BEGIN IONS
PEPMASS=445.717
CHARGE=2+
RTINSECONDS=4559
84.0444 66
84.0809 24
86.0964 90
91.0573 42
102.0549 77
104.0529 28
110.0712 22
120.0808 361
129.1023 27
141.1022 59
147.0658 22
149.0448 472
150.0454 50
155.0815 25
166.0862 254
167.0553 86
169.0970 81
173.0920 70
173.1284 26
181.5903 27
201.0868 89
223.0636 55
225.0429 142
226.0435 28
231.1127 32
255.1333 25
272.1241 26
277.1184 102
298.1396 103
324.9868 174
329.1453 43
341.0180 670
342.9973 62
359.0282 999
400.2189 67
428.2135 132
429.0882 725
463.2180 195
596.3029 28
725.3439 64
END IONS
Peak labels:
- E-H2O immonium, 84.04
- E immonium, 102.05
- F immonium, 120.08
- y1, 166.09
- a2, 173.09
- b2, 201.09
- b3, 272.12
- y2-H2O, 277.12
- int PAE, 298.14
- b4, 329.15
- a5, 400.22
- b5, 428.21
- y4, 463.22
- b7, 596.30
- b8, 725.34
Putative peptide: AEAGVPAEF (confidence 99%)
Modified residues: none
Theoretical neutral mass: 889.4181 Da
Share of listed intensity explained: 30%
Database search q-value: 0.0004
From protein: Filamin-A (FLNA, P21333)
Protein positions: 2251-2259

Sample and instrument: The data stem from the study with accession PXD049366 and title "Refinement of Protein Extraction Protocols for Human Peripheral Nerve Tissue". The origin of the sample is Homo sapiens. The proteins underwent trypsin digestion. Fragmentation was carried out by HCD, with Orbitrap Eclipse as the instrument.